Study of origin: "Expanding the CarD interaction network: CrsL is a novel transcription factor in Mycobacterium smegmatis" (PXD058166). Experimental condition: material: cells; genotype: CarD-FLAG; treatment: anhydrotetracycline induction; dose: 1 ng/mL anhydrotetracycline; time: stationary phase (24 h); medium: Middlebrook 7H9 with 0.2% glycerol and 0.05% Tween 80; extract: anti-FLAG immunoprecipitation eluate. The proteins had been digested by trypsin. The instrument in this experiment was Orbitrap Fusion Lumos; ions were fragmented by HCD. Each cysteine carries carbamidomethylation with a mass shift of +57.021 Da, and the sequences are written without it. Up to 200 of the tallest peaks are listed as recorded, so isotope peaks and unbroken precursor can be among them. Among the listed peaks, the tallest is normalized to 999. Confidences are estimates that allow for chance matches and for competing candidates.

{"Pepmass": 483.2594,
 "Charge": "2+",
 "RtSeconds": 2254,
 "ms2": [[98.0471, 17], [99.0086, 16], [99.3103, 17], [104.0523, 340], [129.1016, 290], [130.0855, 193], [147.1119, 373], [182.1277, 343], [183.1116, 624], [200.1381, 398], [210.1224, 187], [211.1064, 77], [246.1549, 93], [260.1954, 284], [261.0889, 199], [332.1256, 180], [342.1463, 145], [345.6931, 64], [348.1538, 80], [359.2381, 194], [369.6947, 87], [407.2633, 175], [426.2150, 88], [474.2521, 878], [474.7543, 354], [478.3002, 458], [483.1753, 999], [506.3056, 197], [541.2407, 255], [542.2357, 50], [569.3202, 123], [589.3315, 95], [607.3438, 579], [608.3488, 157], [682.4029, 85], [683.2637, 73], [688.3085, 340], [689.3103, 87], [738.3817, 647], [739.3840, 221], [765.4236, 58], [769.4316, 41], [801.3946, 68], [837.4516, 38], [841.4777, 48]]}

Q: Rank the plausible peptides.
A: QVMEAFLK
Chance of being right: 0.99

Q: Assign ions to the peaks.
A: imm. M 104.0523; y1-18 129.1016; y1-17 130.0855; y1 147.1119; a2 200.1381; b2-18 210.1224; b2-17 211.1064; y2 260.1954; internal ME 261.0889; internal MEA 332.1256; b3-17 342.1463; internal EAF 348.1538; y6^2+ 369.6947; y3 407.2633; precursor-18^2+ 474.2521; precursor-18^2+ iso1 474.7543; y4 478.3002; b5-18 541.2407; y5-18 589.3315; y5 607.3438; y5 iso1 608.3488; b6-18 688.3085; b6-18 iso1 689.3103; y6 738.3817; y6 iso1 739.3840; b7-18 801.3946; y7 837.4516